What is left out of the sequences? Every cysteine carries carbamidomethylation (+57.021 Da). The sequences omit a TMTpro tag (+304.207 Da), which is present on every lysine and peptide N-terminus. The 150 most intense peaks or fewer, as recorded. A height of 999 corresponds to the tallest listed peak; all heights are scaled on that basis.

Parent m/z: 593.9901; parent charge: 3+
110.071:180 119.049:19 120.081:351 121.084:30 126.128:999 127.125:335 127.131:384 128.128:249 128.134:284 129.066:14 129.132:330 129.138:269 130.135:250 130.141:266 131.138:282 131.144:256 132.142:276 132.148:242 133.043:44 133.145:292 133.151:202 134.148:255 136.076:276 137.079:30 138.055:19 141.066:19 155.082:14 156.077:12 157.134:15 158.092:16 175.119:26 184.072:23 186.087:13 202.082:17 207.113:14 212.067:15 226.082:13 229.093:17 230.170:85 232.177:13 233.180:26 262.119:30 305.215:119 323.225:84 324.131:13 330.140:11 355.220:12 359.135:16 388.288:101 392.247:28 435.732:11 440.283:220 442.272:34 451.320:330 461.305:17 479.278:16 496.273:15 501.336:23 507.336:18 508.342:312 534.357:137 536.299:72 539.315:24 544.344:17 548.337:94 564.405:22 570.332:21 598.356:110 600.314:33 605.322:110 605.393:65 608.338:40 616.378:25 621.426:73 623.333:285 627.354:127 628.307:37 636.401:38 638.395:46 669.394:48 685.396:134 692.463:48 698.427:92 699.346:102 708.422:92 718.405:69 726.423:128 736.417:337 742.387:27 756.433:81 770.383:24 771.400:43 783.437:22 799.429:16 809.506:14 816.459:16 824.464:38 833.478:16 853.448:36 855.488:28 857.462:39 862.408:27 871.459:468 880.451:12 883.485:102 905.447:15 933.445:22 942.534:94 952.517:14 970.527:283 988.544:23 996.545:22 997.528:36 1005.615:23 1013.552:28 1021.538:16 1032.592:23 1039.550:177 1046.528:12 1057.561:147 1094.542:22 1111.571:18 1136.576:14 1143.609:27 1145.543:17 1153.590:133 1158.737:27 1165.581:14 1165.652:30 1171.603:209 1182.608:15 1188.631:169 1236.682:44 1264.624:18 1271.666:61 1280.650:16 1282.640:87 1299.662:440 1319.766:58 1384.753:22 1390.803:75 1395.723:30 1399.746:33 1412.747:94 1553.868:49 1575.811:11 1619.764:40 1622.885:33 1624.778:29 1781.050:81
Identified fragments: 451.32 y1 +K, 598.36 y2 +M(+15.99), 669.39 y3 +A, 783.44 y4 +N, 392.25 b1 +S, 479.28 b2 +S, 536.30 b3 +G, 623.33 b4 +S, 736.42 b5 +L, 883.49 b6 +F, 997.53 b7 +N, 1111.57 b8 +N, 1182.61 b9 +A, 534.36 y2-CH4SO, 605.39 y3-CH4SO, 833.48 y5-CH4SO, 880.45 y5-NH3, 605.32 b4-H2O, 718.41 b5-H2O, 1094.54 b8-NH3, 1165.58 b9-NH3, 708.42 a5, 855.49 a6, 120.08 imm F, 305.22 intact tag, 126.13 reporter, 127.13 reporter, 127.13 reporter, 128.13 reporter, 128.13 reporter, 129.13 reporter, 129.14 reporter, 130.14 reporter, 130.14 reporter, 131.14 reporter, 131.14 reporter, 132.14 reporter, 132.15 reporter, 133.15 reporter, 133.15 reporter, 134.15 reporter, 121.08 imm F isotope
Match: SSGSLFNNAM(+15.99)K
Reliability: 0.99
Molecular formula: C64[13C]14H128N16[15N]4O24S
Error: +0.1 ppm
Bonds covered: 10 of 10
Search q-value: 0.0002
Order not shown by the fragments: none

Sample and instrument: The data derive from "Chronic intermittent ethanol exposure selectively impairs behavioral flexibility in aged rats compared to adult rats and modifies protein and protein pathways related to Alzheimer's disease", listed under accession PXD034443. Sampled organism(s): Rattus norvegicus. Conditions of this sample: material: hippocampus; time: young adult (8 weeks old at start); tmt mix: ethanol gavage and water gavage rats; fraction: 11. Protease: trypsin. MS/MS acquired on Q Exactive HF.